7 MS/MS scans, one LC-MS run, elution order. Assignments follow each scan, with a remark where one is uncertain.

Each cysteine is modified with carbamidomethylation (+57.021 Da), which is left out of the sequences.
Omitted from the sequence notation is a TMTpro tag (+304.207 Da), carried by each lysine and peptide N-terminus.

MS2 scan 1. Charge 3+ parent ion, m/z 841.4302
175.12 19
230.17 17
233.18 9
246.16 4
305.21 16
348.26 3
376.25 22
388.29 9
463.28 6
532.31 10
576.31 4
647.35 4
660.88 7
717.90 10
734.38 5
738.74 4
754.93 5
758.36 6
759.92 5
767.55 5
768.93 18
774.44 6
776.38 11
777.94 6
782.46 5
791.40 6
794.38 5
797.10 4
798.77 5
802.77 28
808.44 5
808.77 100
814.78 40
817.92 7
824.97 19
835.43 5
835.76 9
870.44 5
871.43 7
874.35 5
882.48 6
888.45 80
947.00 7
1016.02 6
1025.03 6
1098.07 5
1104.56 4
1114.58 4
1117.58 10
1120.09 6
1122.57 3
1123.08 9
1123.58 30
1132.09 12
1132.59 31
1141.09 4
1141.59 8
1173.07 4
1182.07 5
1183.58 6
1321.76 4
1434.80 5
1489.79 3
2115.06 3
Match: ASS[+79.9663]EDTLNKPGSASSGVAR (98%)
Annotated peaks: 175.12: y1, 246.16: y2, 305.21: cleaved tag, 348.26: a1, 376.25: b1, 463.28: b2, 532.31: b3-98, 576.31: y6, 647.35: y7, 660.88: y11^2, 717.90: y12^2, 734.38: y8, 768.93: b9-98^2, 774.44: y13^2, 776.38: b5-98, 791.40: y9, 808.77: parent-98^3, 817.92: b9^2, 824.97: y14^2, 835.43: parent-18^3, 835.76: parent-17^3, 870.44: y10-18, 871.43: y10-17, 874.35: b5, 882.48: y15^2, 888.45: y10, 947.00: y16^2, 1025.03: y18-98^2, 1104.56: b8-98, 1434.80: y12

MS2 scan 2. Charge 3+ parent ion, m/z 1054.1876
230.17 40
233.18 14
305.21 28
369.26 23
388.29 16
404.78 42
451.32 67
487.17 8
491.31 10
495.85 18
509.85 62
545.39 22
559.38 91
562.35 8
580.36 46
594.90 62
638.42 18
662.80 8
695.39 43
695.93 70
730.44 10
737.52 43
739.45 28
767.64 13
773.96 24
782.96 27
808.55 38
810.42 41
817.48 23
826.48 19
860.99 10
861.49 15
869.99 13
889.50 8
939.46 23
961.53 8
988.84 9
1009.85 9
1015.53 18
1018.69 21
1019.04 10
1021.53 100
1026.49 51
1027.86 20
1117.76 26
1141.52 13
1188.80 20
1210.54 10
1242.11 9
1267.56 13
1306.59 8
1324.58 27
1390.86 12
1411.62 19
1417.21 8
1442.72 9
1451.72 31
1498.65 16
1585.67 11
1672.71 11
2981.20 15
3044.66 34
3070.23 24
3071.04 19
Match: KAPLVASDSSSSGGS[+79.9663]DSEDDEK (99%)
Annotated peaks: 305.21: cleaved tag, 369.26: b1^2, 404.78: b2^2, 451.32: y1, 509.85: b4^2, 559.38: b5^2, 562.35: y2-18, 580.36: y2, 594.90: b6^2, 638.42: b7^2, 662.80: y10-98^2, 695.39: y3, 695.93: b8^2, 730.44: b9-18^2, 737.52: b1, 739.45: b9^2, 773.96: b10-18^2, 782.96: b10^2, 808.55: b2, 810.42: y4, 817.48: b11-18^2, 826.48: b11^2, 860.99: b12-18^2, 861.49: b12-17^2, 869.99: b12^2, 889.50: b13-18^2, 939.46: y5, 961.53: b15-98^2, 1018.69: b4, 1019.04: b16-98^2, 1021.53: parent-98^3, 1026.49: y6, 1117.76: b5, 1141.52: y7, 1188.80: b6, 1210.54: y8-98, 1242.11: b20-98^2, 1267.56: y9-98, 1324.58: y10-98, 1390.86: b8, 1411.62: y11-98, 1498.65: y12-98, 1585.67: y13-98, 1672.71: y14-98

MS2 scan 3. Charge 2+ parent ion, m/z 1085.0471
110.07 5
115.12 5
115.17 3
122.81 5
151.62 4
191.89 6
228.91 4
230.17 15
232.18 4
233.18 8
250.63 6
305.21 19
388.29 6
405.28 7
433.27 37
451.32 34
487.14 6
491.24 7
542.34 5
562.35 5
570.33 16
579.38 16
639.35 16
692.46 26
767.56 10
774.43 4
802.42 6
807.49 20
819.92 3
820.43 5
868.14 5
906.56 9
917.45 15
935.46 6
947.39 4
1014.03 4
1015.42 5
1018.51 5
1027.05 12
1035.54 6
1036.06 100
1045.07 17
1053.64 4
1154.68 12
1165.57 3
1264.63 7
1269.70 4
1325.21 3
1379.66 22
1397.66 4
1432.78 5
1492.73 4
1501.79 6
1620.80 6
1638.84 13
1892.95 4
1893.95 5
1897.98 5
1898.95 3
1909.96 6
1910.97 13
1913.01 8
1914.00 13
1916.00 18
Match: QHS[+79.9663]YDTFVDLQK (99%)
Annotated peaks: 110.07: imm H, 305.21: cleaved tag, 405.28: a1, 433.27: b1, 451.32: y1, 542.34: a2, 562.35: y2-17, 570.33: b2, 579.38: y2, 639.35: b3-98, 692.46: y3, 802.42: b4-98, 807.49: y4, 819.92: y11-98^2, 820.43: y11-98^2 13C, 906.56: y5, 917.45: b5-98, 1015.42: b5, 1036.06: parent-98^2, 1053.64: y6, 1154.68: y7, 1165.57: b7-98, 1264.63: b8-98, 1269.70: y8, 1379.66: b9-98, 1492.73: b10-98, 1501.79: y10-98, 1620.80: b11-98, 1638.84: y11-98

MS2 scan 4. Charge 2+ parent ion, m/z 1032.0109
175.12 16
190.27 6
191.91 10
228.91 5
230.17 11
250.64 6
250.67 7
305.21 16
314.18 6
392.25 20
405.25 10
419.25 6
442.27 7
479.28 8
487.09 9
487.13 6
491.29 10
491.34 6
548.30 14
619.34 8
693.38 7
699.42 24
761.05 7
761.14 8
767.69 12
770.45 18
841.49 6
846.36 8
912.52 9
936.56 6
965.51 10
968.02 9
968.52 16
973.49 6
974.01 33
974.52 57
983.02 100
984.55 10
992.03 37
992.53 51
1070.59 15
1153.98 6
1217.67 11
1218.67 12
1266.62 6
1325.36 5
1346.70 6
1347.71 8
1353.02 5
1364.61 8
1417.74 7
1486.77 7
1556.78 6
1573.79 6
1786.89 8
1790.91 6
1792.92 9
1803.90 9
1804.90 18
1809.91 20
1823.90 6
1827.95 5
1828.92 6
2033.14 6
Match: SSS[+79.9663]AEFSAAAAPGSALVR (98%)
Annotated peaks: 175.12: y1, 305.21: cleaved tag, 392.25: b1, 479.28: b2, 548.30: b3-98, 619.34: b4-98, 699.42: y7, 770.45: y8, 841.49: y9, 846.36: b5, 912.52: y10, 983.02: parent-98^2, 1070.59: y12, 1217.67: y13, 1218.67: y13 13C, 1266.62: b11-98, 1346.70: y14, 1347.71: y14 13C, 1364.61: b11, 1417.74: y15, 1486.77: y16-98, 1573.79: y17-98, 1790.91: b17-98

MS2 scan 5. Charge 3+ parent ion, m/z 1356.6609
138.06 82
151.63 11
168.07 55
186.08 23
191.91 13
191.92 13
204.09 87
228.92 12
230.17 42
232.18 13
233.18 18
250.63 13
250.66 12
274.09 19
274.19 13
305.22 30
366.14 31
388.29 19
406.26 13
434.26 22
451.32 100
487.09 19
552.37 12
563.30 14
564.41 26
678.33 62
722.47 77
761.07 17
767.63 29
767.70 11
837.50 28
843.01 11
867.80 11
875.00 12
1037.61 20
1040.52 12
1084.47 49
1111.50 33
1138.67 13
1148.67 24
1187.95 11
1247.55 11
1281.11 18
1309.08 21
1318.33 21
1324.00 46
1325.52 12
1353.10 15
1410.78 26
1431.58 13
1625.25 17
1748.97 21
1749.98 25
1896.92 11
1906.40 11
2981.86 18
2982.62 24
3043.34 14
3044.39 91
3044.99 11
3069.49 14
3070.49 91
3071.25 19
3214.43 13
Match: EEDGSFDYS[+79.9663]DEDNKPLQGSQTSLDGTIK (98%)
Annotated peaks: 305.22: cleaved tag, 406.26: a1, 434.26: b1, 451.32: y1, 563.30: b2, 564.41: y2, 678.33: b3, 722.47: y4, 837.50: y5, 875.00: y14^2, 1037.61: y7, 1084.47: b7, 1111.50: b14-98^2, 1138.67: y8, 1247.55: b8, 1324.00: parent-98^3, 1410.78: y11, 1431.58: b10-98, 1748.97: y14, 1749.98: y14 13C, 3214.43: b23-17

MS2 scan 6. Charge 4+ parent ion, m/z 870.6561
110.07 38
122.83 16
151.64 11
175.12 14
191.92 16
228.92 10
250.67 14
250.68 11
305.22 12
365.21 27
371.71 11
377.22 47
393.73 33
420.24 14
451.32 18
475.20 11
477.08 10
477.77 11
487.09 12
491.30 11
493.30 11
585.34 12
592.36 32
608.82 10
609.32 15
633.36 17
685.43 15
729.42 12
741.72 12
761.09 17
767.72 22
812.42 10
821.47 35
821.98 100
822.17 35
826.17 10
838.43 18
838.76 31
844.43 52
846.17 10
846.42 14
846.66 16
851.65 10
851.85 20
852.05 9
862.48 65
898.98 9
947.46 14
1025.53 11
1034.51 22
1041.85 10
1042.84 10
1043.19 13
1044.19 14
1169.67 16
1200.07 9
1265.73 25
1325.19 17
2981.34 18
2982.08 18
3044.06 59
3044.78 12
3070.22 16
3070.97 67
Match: TSVHGVS[+79.9663]FDIS[+79.9663]FDKEDSAQSSTPNR (90%)
Annotated peaks: 110.07: imm H, 175.12: y1, 305.22: cleaved tag, 365.21: b4^2, 393.73: b5^2, 477.77: b7-98^2, 493.30: b2, 592.36: b3, 608.82: b9-98^2, 729.42: b4, 812.42: y12^2, 846.17: parent-98^4, 846.42: parent-98^4 13C, 947.46: y9

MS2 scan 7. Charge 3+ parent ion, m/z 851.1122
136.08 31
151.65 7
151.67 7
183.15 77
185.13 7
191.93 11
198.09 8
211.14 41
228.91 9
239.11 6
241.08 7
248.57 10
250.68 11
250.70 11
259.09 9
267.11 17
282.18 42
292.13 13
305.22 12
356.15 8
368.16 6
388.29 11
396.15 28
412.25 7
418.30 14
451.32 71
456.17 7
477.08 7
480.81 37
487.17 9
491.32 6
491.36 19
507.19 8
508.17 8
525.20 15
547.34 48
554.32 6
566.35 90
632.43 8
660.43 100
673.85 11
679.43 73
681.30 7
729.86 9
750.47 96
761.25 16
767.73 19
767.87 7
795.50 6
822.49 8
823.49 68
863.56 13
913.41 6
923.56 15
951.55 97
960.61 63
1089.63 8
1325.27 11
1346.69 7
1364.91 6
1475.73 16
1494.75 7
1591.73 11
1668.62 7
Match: LEIYQS[+79.9663]SQEEPIALDK (50%); or LEIYQSS[+79.9663]QEEPIALDK (45%)
Annotated peaks for the leading candidate: 136.08: imm Y, 183.15: internal-PI-28, 185.13: internal-IA, 211.14: internal-PI, 241.08: internal-EE-18, 259.09: internal-EE, 282.18: internal-PIA, 292.13: internal-YQ, 305.22: cleaved tag, 356.15: internal-EEP, 418.30: b1, 451.32: y1, 480.81: y6^2, 547.34: b2, 566.35: y2, 632.43: a3, 660.43: b3, 679.43: y3, 750.47: y4, 795.50: a4, 823.49: b4, 863.56: y5, 923.56: a5, 951.55: b5, 960.61: y6, 1591.73: b10

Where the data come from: The sample was obtained from Mus musculus. Sample conditions: material: whole brain; time: postnatal day 21; extract: phosphopeptide immunoaffinity enrichment. Digested with trypsin. Instrument = Orbitrap Fusion; fragmentation = HCD.